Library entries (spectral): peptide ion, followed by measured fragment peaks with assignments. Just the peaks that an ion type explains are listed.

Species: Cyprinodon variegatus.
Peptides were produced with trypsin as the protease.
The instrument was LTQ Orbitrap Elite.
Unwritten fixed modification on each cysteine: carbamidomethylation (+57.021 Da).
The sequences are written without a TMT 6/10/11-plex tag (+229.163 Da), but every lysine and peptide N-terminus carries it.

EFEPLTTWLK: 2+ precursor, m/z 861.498
230.1703, 999 <tag ion>
359.2126, 736 <b1>
635.3229, 691 <b3>
376.2756, 424 <y1>
331.2181, 419 <a1>
607.3289, 366 <a3>
506.2810, 289 <b2>
489.3594, 238 <y2>
478.2867, 223 <a2>
675.4403, 201 <y3>
732.3738, 177 <b4>
159.0919, 170 <Imm-W>
1087.6718, 166 <y7>
776.4886, 164 <y4>
845.4608, 127 <b5>
946.5026, 111 <b6>
294.1809, 92 <int PLT-H2O>
877.5305, 89 <y5>
817.4628, 76 <a5>
1047.5503, 71 <b7>
928.4940, 65 <b6-H2O>
312.1917, 62 <int PLT>
120.0806, 44 <Imm-F>
918.5088, 42 <a6>
413.2389, 34 <int PLTT>
990.6227, 31 <y6>
How sure: 0.99

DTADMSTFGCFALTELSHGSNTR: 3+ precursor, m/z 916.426
632.3087, 999 <b4>
120.0809, 751 <Imm-F>
850.3804, 477 <b6>
1101.5261, 443 <y10>
230.1703, 416 <tag ion>
951.4257, 385 <b7>
933.4191, 375 <b7-H2O>
763.3499, 355 <b5>
758.3551, 341 <y7>
832.3726, 332 <b6-H2O>
534.2631, 224 <y5>
1155.5154, 208 <b9>
1214.5991, 180 <y11>
1000.4773, 177 <y9>
133.0433, 149 <Imm-C(cam)>
1285.6538, 147 <y12>
110.0715, 130 <Imm-H>
871.4373, 129 <y8>
345.1976, 128 <b1>
218.0594, 106 <int GC>
517.2815, 103 <b3>
671.3217, 92 <y6>
923.4315, 90 <a7>
1315.5403, 89 <b10>
175.1194, 87 <y1>
104.0532, 84 <Imm-M>
654.2954, 77 <y6-NH3>
1098.4900, 75 <b8>
741.3274, 70 <y7-NH3>
249.1238, 70 <int TF>
308.1074, 67 <int CF>
1432.7202, 63 <y13>
446.2471, 62 <b2>
225.0990, 60 <int SH>
219.1139, 56 <int FA>
How sure: 0.99

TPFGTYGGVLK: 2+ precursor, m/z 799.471
230.1702, 999 <tag ion>
303.2231, 456 <a1>
331.2180, 405 <b1>
376.2756, 283 <y1>
702.4705, 220 <y5>
489.3596, 198 <y2>
1267.7231, 166 <y10>
865.5344, 127 <y6>
645.4493, 113 <y4>
1023.6023, 82 <y8>
547.3439, 82 <a3>
1010.5117, 81 <b8>
302.1501, 77 <int PFG>
1170.6658, 72 <y9>
733.4113, 68 <b5>
1597.9290, 54 <precursor>
632.3605, 51 <b4>
403.1976, 48 <int PFGT>
1109.5720, 47 <b9>
966.5801, 44 <y7>
575.3383, 43 <b3>
136.0756, 39 <Imm-Y>
705.4079, 38 <a5>
588.4285, 37 <y3>
278.1134, 26 <int YGG>
120.0806, 24 <Imm-F>
How sure: 0.99